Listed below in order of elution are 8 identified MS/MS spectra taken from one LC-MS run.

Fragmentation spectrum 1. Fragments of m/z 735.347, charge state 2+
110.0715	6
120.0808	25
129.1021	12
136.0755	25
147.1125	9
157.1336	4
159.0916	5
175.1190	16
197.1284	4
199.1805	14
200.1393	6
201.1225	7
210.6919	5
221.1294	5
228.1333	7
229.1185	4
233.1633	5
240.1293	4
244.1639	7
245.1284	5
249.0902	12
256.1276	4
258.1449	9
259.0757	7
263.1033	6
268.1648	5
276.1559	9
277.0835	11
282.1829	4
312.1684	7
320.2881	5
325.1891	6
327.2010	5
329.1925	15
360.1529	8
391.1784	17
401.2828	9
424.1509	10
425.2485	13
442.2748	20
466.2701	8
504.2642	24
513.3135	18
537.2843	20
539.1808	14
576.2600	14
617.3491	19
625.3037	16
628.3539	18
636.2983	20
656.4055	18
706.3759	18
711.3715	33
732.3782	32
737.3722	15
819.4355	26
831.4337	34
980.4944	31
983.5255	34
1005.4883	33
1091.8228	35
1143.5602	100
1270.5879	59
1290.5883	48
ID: M[+15.9949]EFDVVDILDEK isolated at M+1 0.99
Chemical formula: C64H101N13O24S | Residues the ladder does not order: M1-E2
Fragment matches:
110.0715	6	n/a
120.0808	25	Imm-F
129.1021	12	y_1-H2O
136.0755	25	n/a
147.1125	9	y_1
157.1336	4	n/a
159.0916	5	n/a
175.1190	16	n/a
197.1284	4	n/a
199.1805	14	n/a
200.1393	6	n/a
201.1225	7	n/a
210.6919	5	n/a
221.1294	5	n/a
228.1333	7	n/a
229.1185	4	n/a
233.1633	5	n/a
240.1293	4	n/a
244.1639	7	n/a
245.1284	5	n/a
249.0902	12	a_2
256.1276	4	n/a
258.1449	9	y_2-H2O
259.0757	7	b_2-H2O
263.1033	6	n/a
268.1648	5	n/a
276.1559	9	y_2
277.0835	11	b_2
282.1829	4	n/a
312.1684	7	n/a
320.2881	5	n/a
325.1891	6	n/a
327.2010	5	n/a
329.1925	15	n/a
360.1529	8	b_3-CH4SO
391.1784	17	y_3
401.2828	9	n/a
424.1509	10	b_3
425.2485	13	n/a
442.2748	20	n/a
466.2701	8	n/a
504.2642	24	y_4
513.3135	18	n/a
537.2843	20	n/a
539.1808	14	b_4
576.2600	14	n/a
617.3491	19	y_5
625.3037	16	n/a
628.3539	18	n/a
636.2983	20	n/a
656.4055	18	n/a
706.3759	18	n/a
711.3715	33	n/a
732.3782	32	y_6
737.3722	15	n/a
819.4355	26	n/a
831.4337	34	y_7
980.4944	31	n/a
983.5255	34	n/a
1005.4883	33	n/a
1091.8228	35	n/a
1143.5602	100	n/a
1270.5879	59	n/a
1290.5883	48	n/a

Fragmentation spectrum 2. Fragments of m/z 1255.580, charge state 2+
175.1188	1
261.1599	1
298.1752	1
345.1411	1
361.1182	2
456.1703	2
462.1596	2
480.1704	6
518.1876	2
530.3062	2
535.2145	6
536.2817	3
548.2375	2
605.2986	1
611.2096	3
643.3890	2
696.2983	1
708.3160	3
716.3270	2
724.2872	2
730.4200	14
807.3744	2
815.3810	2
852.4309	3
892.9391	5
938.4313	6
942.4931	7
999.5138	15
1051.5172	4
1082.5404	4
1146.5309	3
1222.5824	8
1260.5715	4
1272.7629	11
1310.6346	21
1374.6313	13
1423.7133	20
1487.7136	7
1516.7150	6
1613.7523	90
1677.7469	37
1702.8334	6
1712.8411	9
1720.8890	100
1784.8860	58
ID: SYNDMLPSILNNM[+15.9949]GPDSLNQLR isolated at M+2 0.99
Chemical formula: C105H170N30O37S2 | Residues the ladder does not order: S1-D4, P7-I9, P15-D16, N19-L21
Fragment matches:
175.1188	1	y_1
261.1599	1	n/a
298.1752	1	internal LPS
345.1411	1	n/a
361.1182	2	internal NDM
456.1703	2	n/a
462.1596	2	b_4-H2O
480.1704	6	b_4
518.1876	2	n/a
530.3062	2	y_4
535.2145	6	n/a
536.2817	3	n/a
548.2375	2	n/a
605.2986	1	n/a
611.2096	3	b_5
643.3890	2	y_5
696.2983	1	a_6
708.3160	3	n/a
716.3270	2	n/a
724.2872	2	b_6
730.4200	14	y_6
807.3744	2	n/a
815.3810	2	n/a
852.4309	3	n/a
892.9391	5	y_16²⁺
938.4313	6	n/a
942.4931	7	y_8
999.5138	15	y_9
1051.5172	4	n/a
1082.5404	4	n/a
1146.5309	3	y_10
1222.5824	8	precursor-CH4SO²⁺
1260.5715	4	y_11
1272.7629	11	n/a
1310.6346	21	y_12-CH4SO
1374.6313	13	y_12
1423.7133	20	y_13-CH4SO
1487.7136	7	y_13
1516.7150	6	n/a
1613.7523	90	n/a
1677.7469	37	n/a
1702.8334	6	n/a
1712.8411	9	n/a
1720.8890	100	y_16-CH4SO
1784.8860	58	y_16

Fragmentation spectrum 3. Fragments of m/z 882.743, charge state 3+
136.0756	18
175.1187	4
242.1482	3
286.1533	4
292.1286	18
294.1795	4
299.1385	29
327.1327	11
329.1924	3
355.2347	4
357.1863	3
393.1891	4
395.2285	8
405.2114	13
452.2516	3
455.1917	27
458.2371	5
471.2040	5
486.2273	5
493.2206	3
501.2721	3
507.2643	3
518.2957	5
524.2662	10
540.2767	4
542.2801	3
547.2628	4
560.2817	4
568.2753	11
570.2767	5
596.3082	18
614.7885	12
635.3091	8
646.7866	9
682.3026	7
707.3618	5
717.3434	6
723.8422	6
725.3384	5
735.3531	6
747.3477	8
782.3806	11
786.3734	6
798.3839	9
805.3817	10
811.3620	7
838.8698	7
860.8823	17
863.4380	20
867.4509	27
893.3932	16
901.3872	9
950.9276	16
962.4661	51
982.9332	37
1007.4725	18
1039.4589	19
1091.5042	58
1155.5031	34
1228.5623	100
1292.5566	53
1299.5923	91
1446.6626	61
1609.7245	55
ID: YYQLLYQYFAHENNYLEM[+15.9949]AR isolated at M+1 0.99
Chemical formula: C123H169N29O35S | Residues the ladder does not order: Q7-F9, E12-N14, L16-E17, M18-A19
Fragment matches:
136.0756	18	Imm-Y
175.1187	4	y_1
242.1482	3	n/a
286.1533	4	n/a
292.1286	18	n/a
294.1795	4	n/a
299.1385	29	a_2
327.1327	11	b_2
329.1924	3	y_3-CH4SO
355.2347	4	internal QLL
357.1863	3	n/a
393.1891	4	y_3
395.2285	8	n/a
405.2114	13	internal YQL
452.2516	3	n/a
455.1917	27	b_3
458.2371	5	y_4-CH4SO
471.2040	5	n/a
486.2273	5	n/a
493.2206	3	n/a
501.2721	3	n/a
507.2643	3	n/a
518.2957	5	internal YQLL
524.2662	10	n/a
540.2767	4	a_4
542.2801	3	n/a
547.2628	4	n/a
560.2817	4	n/a
568.2753	11	b_4
570.2767	5	n/a
596.3082	18	n/a
614.7885	12	y_10-CH4SO²⁺
635.3091	8	y_5
646.7866	9	y_10²⁺
682.3026	7	y_11²⁺
707.3618	5	n/a
717.3434	6	n/a
723.8422	6	n/a
725.3384	5	n/a
735.3531	6	n/a
747.3477	8	n/a
782.3806	11	n/a
786.3734	6	n/a
798.3839	9	y_6
805.3817	10	n/a
811.3620	7	n/a
838.8698	7	n/a
860.8823	17	n/a
863.4380	20	n/a
867.4509	27	n/a
893.3932	16	n/a
901.3872	9	y_14²⁺
950.9276	16	y_15-CH4SO²⁺
962.4661	51	y_8-CH4SO
982.9332	37	y_15²⁺
1007.4725	18	y_16-CH4SO²⁺
1039.4589	19	y_16²⁺
1091.5042	58	y_9-CH4SO
1155.5031	34	y_9
1228.5623	100	y_10-CH4SO
1292.5566	53	y_10
1299.5923	91	n/a
1446.6626	61	y_12-CH4SO
1609.7245	55	y_13-CH4SO

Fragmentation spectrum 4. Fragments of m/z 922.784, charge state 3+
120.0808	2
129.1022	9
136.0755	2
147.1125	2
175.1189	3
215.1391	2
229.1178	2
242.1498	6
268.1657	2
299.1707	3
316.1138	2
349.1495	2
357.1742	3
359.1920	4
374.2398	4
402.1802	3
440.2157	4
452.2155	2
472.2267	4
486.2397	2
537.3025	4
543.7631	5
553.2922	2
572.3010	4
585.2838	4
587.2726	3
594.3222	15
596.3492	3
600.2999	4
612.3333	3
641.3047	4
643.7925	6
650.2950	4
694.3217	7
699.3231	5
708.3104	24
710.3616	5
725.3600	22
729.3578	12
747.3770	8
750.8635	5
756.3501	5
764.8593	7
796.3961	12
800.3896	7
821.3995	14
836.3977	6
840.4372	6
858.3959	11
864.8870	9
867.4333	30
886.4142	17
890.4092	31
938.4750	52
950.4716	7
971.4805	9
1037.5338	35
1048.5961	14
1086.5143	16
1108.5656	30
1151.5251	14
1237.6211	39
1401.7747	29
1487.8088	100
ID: REDAKEEIDEAEIEAVAAAMGYGAVK isolated at M+1 0.99
Chemical formula: C117H189N31O44S | Residues the ladder does not order: R1-K5, E10-A11, G23-V25
Fragment matches:
120.0808	2	n/a
129.1022	9	y_1-H2O
136.0755	2	Imm-Y
147.1125	2	y_1
175.1189	3	n/a
215.1391	2	n/a
229.1178	2	internal ID
242.1498	6	internal AVA
268.1657	2	n/a
299.1707	3	n/a
316.1138	2	internal EDA
349.1495	2	internal GYGA
357.1742	3	n/a
359.1920	4	n/a
374.2398	4	y_4
402.1802	3	n/a
440.2157	4	n/a
452.2155	2	n/a
472.2267	4	n/a
486.2397	2	b_8²⁺
537.3025	4	y_5
543.7631	5	b_9²⁺
553.2922	2	n/a
572.3010	4	n/a
585.2838	4	n/a
587.2726	3	n/a
594.3222	15	y_6
596.3492	3	n/a
600.2999	4	b_5
612.3333	3	n/a
641.3047	4	n/a
643.7925	6	b_11²⁺
650.2950	4	n/a
694.3217	7	n/a
699.3231	5	b_12-H2O²⁺
708.3104	24	b_12²⁺
710.3616	5	n/a
725.3600	22	y_7
729.3578	12	b_6
747.3770	8	n/a
750.8635	5	n/a
756.3501	5	b_13-NH3²⁺
764.8593	7	b_13²⁺
796.3961	12	y_8
800.3896	7	n/a
821.3995	14	n/a
836.3977	6	n/a
840.4372	6	n/a
858.3959	11	b_7
864.8870	9	b_15²⁺
867.4333	30	y_9
886.4142	17	n/a
890.4092	31	n/a
938.4750	52	y_10
950.4716	7	n/a
971.4805	9	b_8
1037.5338	35	y_11
1048.5961	14	n/a
1086.5143	16	b_9
1108.5656	30	y_12
1151.5251	14	n/a
1237.6211	39	y_13
1401.7747	29	n/a
1487.8088	100	n/a

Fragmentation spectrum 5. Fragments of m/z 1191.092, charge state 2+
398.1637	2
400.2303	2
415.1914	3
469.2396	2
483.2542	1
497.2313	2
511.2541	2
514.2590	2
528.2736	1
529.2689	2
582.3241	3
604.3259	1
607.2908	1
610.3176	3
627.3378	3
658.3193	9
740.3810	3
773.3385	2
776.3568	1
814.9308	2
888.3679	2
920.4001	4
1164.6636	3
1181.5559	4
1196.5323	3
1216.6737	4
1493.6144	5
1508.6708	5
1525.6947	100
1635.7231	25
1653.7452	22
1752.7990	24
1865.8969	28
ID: VGGSNVLVQPMTYIFDEEPQR isolated at M+2 0.99
Chemical formula: C105H163N27O34S | Residues the ladder does not order: V1-N5, P10-T12, Y13-I14, P19-R21
Fragment matches:
398.1637	2	b_5-NH3
400.2303	2	y_3
415.1914	3	b_5
469.2396	2	n/a
483.2542	1	n/a
497.2313	2	b_6-NH3
511.2541	2	y_4-H2O
514.2590	2	b_6
528.2736	1	n/a
529.2689	2	y_4
582.3241	3	n/a
604.3259	1	n/a
607.2908	1	n/a
610.3176	3	b_7-NH3
627.3378	3	b_7
658.3193	9	y_5
740.3810	3	n/a
773.3385	2	y_6
776.3568	1	n/a
814.9308	2	n/a
888.3679	2	n/a
920.4001	4	y_7
1164.6636	3	n/a
1181.5559	4	precursor-NH3²⁺
1196.5323	3	y_9
1216.6737	4	n/a
1493.6144	5	n/a
1508.6708	5	y_12-NH3
1525.6947	100	y_12
1635.7231	25	y_13-H2O
1653.7452	22	y_13
1752.7990	24	y_14
1865.8969	28	y_15

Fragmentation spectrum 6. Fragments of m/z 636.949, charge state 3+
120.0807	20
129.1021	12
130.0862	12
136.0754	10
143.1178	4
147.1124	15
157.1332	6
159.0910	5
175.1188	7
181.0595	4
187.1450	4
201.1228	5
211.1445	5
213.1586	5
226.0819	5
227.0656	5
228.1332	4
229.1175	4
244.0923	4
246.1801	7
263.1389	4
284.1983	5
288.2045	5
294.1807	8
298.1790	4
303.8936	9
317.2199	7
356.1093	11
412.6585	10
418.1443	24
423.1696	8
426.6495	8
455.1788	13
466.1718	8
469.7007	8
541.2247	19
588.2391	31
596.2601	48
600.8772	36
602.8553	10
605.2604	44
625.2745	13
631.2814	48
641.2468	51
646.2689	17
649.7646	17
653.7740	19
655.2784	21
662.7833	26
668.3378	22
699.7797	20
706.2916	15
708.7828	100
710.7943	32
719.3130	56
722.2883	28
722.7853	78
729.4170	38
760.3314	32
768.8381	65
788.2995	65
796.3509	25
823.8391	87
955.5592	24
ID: QDEVLDNIFEGYMAVK plus a calcium ion in place of two protons (+37.947 Da), site not determined 0.90
Fragment matches:
120.0807	20	Imm-F
129.1021	12	y_1-H2O
130.0862	12	y_1-NH3
136.0754	10	Imm-Y
143.1178	4	n/a
147.1124	15	y_1
157.1332	6	n/a
159.0910	5	n/a
175.1188	7	n/a
181.0595	4	n/a
187.1450	4	n/a
201.1228	5	n/a
211.1445	5	n/a
213.1586	5	n/a
226.0819	5	b_2-H2O
227.0656	5	b_2-NH3
228.1332	4	n/a
229.1175	4	n/a
244.0923	4	b_2
246.1801	7	y_2
263.1389	4	n/a
284.1983	5	n/a
288.2045	5	n/a
294.1807	8	n/a
298.1790	4	n/a
303.8936	9	n/a
317.2199	7	y_3
356.1093	11	b_3-NH3
412.6585	10	n/a
418.1443	24	n/a
423.1696	8	internal GYMA
426.6495	8	n/a
455.1788	13	b_4-NH3
466.1718	8	n/a
469.7007	8	n/a
541.2247	19	n/a
588.2391	31	n/a
596.2601	48	y_10-H2O²⁺
600.8772	36	n/a
602.8553	10	n/a
605.2604	44	y_10²⁺
625.2745	13	n/a
631.2814	48	precursor-NH3³⁺
641.2468	51	n/a
646.2689	17	n/a
649.7646	17	n/a
653.7740	19	y_11-H2O²⁺
655.2784	21	n/a
662.7833	26	y_11²⁺
668.3378	22	y_6
699.7797	20	n/a
706.2916	15	n/a
708.7828	100	n/a
710.7943	32	n/a
719.3130	56	y_12²⁺
722.2883	28	n/a
722.7853	78	n/a
729.4170	38	n/a
760.3314	32	y_13-NH3²⁺
768.8381	65	n/a
788.2995	65	n/a
796.3509	25	b_7-H2O
823.8391	87	n/a
955.5592	24	n/a

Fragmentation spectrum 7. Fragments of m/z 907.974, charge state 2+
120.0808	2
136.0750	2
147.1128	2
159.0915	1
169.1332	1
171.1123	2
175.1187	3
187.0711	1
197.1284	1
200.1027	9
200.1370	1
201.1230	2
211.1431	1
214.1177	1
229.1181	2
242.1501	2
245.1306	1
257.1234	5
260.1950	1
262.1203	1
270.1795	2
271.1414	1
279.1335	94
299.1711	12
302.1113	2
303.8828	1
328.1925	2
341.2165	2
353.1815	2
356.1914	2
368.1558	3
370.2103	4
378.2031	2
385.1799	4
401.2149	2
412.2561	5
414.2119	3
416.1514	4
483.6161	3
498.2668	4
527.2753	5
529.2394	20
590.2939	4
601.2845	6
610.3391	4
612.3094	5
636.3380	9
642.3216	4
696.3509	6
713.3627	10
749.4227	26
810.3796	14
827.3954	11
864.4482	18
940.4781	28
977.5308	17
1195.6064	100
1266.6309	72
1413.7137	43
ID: AQVLDWNLQQQLVPY 0.99
Chemical formula: C84H127N21O24 | Residues the ladder does not order: A1-Q2, Q9-L12, P14-Y15
Fragment matches:
120.0808	2	n/a
136.0750	2	Imm-Y
147.1128	2	n/a
159.0915	1	Imm-W
169.1332	1	n/a
171.1123	2	n/a
175.1187	3	n/a
187.0711	1	n/a
197.1284	1	n/a
200.1027	9	b_2
200.1370	1	n/a
201.1230	2	n/a
211.1431	1	n/a
214.1177	1	n/a
229.1181	2	n/a
242.1501	2	n/a
245.1306	1	n/a
257.1234	5	n/a
260.1950	1	n/a
262.1203	1	n/a
270.1795	2	n/a
271.1414	1	n/a
279.1335	94	y_2
299.1711	12	b_3
302.1113	2	n/a
303.8828	1	n/a
328.1925	2	n/a
341.2165	2	internal QVL
353.1815	2	n/a
356.1914	2	internal NLQ
368.1558	3	n/a
370.2103	4	internal LQQ
378.2031	2	y_3
385.1799	4	internal QQQ
401.2149	2	n/a
412.2561	5	b_4
414.2119	3	internal WNL
416.1514	4	n/a
483.6161	3	n/a
498.2668	4	internal LQQQ
527.2753	5	b_5
529.2394	20	internal LDWN
590.2939	4	n/a
601.2845	6	n/a
610.3391	4	n/a
612.3094	5	n/a
636.3380	9	n/a
642.3216	4	n/a
696.3509	6	n/a
713.3627	10	b_6
749.4227	26	n/a
810.3796	14	b_7-NH3
827.3954	11	b_7
864.4482	18	n/a
940.4781	28	b_8
977.5308	17	n/a
1195.6064	100	n/a
1266.6309	72	n/a
1413.7137	43	n/a

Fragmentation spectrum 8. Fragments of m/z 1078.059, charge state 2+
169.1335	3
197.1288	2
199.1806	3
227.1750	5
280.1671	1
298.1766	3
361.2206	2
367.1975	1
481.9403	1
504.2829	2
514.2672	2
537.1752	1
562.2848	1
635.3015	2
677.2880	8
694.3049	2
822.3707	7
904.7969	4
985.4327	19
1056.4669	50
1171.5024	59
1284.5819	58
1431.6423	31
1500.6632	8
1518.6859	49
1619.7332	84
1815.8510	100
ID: LLLPVTSFLDAYQW[+31.9898]DVSR 0.85
Chemical formula: C100H151N23O30 | Residues the ladder does not order: P4-V5, W14-D15, V16-R18
Fragment matches:
169.1335	3	internal PV-CO
197.1288	2	internal PV
199.1806	3	a_2
227.1750	5	b_2
280.1671	1	internal PVT-H2O
298.1766	3	internal PVT
361.2206	2	y_3
367.1975	1	n/a
481.9403	1	n/a
504.2829	2	n/a
514.2672	2	n/a
537.1752	1	n/a
562.2848	1	n/a
635.3015	2	n/a
677.2880	8	y_5-NH3
694.3049	2	y_5
822.3707	7	y_6
904.7969	4	n/a
985.4327	19	y_7
1056.4669	50	y_8
1171.5024	59	y_9
1284.5819	58	y_10
1431.6423	31	y_11
1500.6632	8	y_12-H2O
1518.6859	49	y_12
1619.7332	84	y_13
1815.8510	100	y_15

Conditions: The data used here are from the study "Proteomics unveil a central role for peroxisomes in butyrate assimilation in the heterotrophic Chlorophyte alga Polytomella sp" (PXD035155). Derived from Polytomella sp. SAG 198.80. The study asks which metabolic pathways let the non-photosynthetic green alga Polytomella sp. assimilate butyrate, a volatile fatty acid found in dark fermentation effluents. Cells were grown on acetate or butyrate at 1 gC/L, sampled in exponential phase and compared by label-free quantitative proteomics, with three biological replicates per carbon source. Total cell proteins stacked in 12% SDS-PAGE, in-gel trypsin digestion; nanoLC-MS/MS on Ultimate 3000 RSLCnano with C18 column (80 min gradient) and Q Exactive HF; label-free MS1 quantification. The sample: strain: SAG 198.80; material: cells; medium: HAP medium with acetate (1 gC/L); time: exponential growth phase. Digested with trypsin. Acquisition was done on Q Exactive HF.